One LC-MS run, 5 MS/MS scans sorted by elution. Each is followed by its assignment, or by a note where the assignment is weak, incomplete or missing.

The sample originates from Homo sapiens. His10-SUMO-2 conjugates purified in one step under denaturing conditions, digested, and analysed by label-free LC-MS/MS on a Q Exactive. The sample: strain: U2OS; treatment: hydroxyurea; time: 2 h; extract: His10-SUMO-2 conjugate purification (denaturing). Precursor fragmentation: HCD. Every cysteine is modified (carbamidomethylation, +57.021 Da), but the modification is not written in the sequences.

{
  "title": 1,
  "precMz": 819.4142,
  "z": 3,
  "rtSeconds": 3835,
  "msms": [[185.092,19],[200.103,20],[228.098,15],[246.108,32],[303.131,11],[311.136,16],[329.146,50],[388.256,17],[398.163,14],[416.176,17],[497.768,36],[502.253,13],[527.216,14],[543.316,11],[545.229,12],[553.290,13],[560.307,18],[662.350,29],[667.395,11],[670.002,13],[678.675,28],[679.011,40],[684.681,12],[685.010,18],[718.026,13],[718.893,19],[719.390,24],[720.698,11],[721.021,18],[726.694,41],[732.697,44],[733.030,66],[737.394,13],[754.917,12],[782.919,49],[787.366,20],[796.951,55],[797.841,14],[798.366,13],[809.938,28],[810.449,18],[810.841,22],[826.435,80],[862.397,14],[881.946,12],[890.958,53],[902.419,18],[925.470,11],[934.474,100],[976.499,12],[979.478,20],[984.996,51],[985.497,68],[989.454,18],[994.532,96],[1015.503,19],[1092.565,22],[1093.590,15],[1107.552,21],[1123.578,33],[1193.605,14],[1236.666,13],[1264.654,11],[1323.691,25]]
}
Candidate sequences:
1. LKSGTTSESGALSLEPSHIGDLQK via the M+1 peak | good, 90%
Explained intensity: 51%
Backbone bonds with an ion: 14 of 23
Protein: FMR1-interacting protein NUFIP2 (NUFIP2, Q7Z417)
Location: 580-603
Measured neutral mass: 2455.221 Da (M+1 peak)
Order not shown by the fragments: L1-K2, S3-T5, G10-A11, P16-S17, H18-I19, G20-D21, L22-K24
Ion assignments: 934.474 [y18(2+)] | 994.532 [y9] | 826.435 [y16(2+)] | 985.497 [y19(2+) iso1] | 890.958 [y17(2+)] | 984.996 [y19(2+)] | 782.919 [y15(2+)] | 497.768 [y9(2+)] | 1123.578 [y10] | 246.108 [int(SGT)] | 662.350 [y12(2+)] | 1323.691 [y12] | 719.390 [y13(2+) iso1] | 1107.552 [y22(2+)] | 718.893 [y13(2+)] | 185.092 [int(PS)] | 810.449 [y7] | 560.307 [y5] | 388.256 [y3] | 228.098 [int(SGT-18)] | 1236.666 [y11] | 553.290 [y10-18(2+)] | 881.946 [y17-18(2+)] | 925.470 [y18-18(2+)]

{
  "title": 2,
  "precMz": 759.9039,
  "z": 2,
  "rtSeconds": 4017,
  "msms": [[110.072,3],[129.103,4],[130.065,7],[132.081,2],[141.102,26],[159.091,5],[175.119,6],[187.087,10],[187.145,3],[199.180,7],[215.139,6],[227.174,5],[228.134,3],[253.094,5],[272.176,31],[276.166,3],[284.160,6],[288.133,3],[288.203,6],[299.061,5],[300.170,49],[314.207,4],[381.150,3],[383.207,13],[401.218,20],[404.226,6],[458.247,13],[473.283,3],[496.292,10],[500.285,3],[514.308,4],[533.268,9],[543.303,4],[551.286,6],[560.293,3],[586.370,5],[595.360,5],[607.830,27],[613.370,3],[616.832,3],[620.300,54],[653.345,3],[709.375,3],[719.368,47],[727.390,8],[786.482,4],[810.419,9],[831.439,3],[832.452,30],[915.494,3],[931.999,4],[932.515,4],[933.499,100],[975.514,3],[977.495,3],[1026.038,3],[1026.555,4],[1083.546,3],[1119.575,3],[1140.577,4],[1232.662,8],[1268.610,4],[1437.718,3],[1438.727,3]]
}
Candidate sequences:
1. [Carbamyl]-DKLWTLVSEQTR | good, 90%
Explained intensity: 70%
Backbone bonds with an ion: 10 of 11
Protein: Large ribosomal subunit protein uL15 (RPL27A, P46776)
Location: 76-87
Measured neutral mass: 1517.793 Da
Order not shown by the fragments: D1-K2
Ion assignments: 933.499 [y8] | 620.300 [y5] | 300.170 [int(LW)] | 719.368 [y6] | 272.176 [int(LW-28)] | 832.452 [y7] | 607.830 [y10-18(2+)] | 401.218 [int(LWT)] | 458.247 [y8-18(2+)] | 383.207 [int(LWT-18)] | 533.268 [y4] | 1232.662 [y10] | 551.286 [y9-18(2+)] | 215.139 [int(TL)] | 404.226 [y3] | 175.119 [y1] | 159.091 [imm. W] | 314.207 [int(TLV)] | 1119.575 [y9] | 500.285 [int(WTLV)] | 560.293 [y9(2+)] | 915.494 [y8-18] | 276.166 [y2] | 616.832 [y10(2+)] | 187.145 [int(TL-28)] | 288.133 [int(WT)]

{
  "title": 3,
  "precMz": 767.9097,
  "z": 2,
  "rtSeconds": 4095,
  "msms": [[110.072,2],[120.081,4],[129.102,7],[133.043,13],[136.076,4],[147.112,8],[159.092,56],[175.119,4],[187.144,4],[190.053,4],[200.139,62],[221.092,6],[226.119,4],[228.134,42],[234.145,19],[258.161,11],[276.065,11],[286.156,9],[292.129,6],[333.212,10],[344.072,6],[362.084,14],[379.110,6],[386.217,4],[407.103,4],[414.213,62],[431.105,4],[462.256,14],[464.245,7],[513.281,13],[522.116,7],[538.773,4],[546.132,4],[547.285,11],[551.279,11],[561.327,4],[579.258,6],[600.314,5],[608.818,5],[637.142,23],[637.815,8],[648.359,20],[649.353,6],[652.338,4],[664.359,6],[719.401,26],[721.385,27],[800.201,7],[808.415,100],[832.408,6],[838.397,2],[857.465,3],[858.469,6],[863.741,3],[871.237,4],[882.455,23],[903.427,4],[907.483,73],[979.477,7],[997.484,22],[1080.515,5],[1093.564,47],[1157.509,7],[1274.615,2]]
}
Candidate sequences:
1. GRNLWVSGLSSTTR via the M+1 peak | good, 90%
Explained intensity: 46%
Backbone bonds with an ion: 8 of 13
Protein: Scaffold attachment factor B2 (SAFB2, Q14151)
Location: 406-419
Measured neutral mass: 1533.805 Da (M+1 peak)
Order not shown by the fragments: G1-L4, S11-T13
Ion assignments: 808.415 [y8] | 907.483 [y9] | 414.213 [int(NLW)] | 159.092 [imm. W] | 1093.564 [y10] | 721.385 [y7] | 513.281 [int(NLWV)] | 551.279 [y5] | 547.285 [y10(2+)] | 464.245 [y4] | 664.359 [y6] | 538.773 [y10-17(2+)] | 652.338 [y12-17(2+)] | 175.119 [y1]

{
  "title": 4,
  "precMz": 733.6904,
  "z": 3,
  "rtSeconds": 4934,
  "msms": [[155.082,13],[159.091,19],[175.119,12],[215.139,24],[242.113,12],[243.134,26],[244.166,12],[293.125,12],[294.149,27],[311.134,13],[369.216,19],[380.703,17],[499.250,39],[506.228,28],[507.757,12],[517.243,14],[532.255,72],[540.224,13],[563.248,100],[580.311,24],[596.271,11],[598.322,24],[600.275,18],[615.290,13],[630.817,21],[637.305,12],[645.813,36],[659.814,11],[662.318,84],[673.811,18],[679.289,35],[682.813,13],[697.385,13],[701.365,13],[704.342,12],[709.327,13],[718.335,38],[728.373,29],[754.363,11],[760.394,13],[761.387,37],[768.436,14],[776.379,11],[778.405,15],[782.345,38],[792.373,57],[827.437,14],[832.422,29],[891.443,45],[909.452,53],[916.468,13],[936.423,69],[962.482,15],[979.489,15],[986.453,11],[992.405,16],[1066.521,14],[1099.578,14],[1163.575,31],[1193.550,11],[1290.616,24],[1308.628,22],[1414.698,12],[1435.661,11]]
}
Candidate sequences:
1. PGTLPNPTMPGSSAVLM[Oxidation]PMER | firm, 98%
Explained intensity: 39%
Backbone bonds with an ion: 11 of 20
Protein: Cyclic AMP-responsive element-binding protein 5 (CREB5, Q02930)
Location: 180-200
Measured neutral mass: 2198.049 Da
Order not shown by the fragments: P1-G2, T3-L4, P5-N6, P7-T8, P10-S13, P18-E20
Ion assignments: 532.255 [y4] | 792.373 [y6] | 909.452 [b9] | 891.443 [y7] | 499.250 [int(PGSSAV)] | 761.387 [b8-17] | 645.813 [y12(2+)] | 679.289 [y5] | 728.373 [y6-64] | 580.311 [b6] | 1290.616 [y12] | 1308.628 [b14] | 369.216 [b4] | 778.405 [b8] | 962.482 [y8] | 155.082 [b2] | 615.290 [y5-64] | 760.394 [b8-18] | 175.119 [y1] | 637.305 [y12-17(2+)] | 242.113 [int(PGS)]

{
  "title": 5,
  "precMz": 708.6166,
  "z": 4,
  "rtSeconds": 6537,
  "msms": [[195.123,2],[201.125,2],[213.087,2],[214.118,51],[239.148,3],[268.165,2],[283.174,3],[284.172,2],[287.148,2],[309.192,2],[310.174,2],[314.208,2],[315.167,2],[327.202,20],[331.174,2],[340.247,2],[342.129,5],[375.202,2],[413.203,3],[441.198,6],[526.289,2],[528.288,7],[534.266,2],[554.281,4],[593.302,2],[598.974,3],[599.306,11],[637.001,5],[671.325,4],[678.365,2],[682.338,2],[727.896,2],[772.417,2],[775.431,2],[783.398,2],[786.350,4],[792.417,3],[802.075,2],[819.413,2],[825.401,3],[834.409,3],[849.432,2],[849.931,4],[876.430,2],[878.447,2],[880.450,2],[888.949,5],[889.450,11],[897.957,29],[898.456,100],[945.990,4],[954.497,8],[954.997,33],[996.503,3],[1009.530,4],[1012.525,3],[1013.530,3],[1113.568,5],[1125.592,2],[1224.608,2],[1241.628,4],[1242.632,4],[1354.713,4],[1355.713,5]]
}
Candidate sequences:
1. KSNHDKN[Deamidated]VIPDEVLQTLLDHYSHK | tentative, 55%
2. KSNHDKNVIPDEVLQTLLDHYSHK via the M+1 peak | speculative, 25%
3. KSN[Deamidated]HDKNVIPDEVLQTLLDHYSHK | speculative, 15%
Protein: Zinc finger protein 148 (ZNF148, Q9UQR1)
Location: 528-551
Measured neutral mass: 2830.437 Da
Ion assignments for the leading candidate: 897.957 [y15(2+)] | 889.450 [y15-17(2+)] | 954.497 [y16(2+)] | 441.198 [int(PDEV)] | 342.129 [int(PDE)] | 1113.568 [y9] | 1355.713 [y11 iso1] | 888.949 [y15-18(2+)] | 1354.713 [y11] | 671.325 [y5] | 1242.632 [y21-18(2+)] | 945.990 [y16-17(2+)] | 1241.628 [y10] | 554.281 [int(PDEVL)] | 786.350 [y6] | 849.931 [y14(2+) iso1] | 598.974 [y15(3+)] | 413.203 [b7(2+)] | 1013.530 [y8 iso1] | 1012.525 [y8] | 682.338 [int(PDEVLQ)] | 1224.608 [y10-17] | 783.398 [y13-17(2+)] | 534.266 [y4] | 849.432 [y14(2+)] | 284.172 [y2] | 1125.592 [y19(2+)]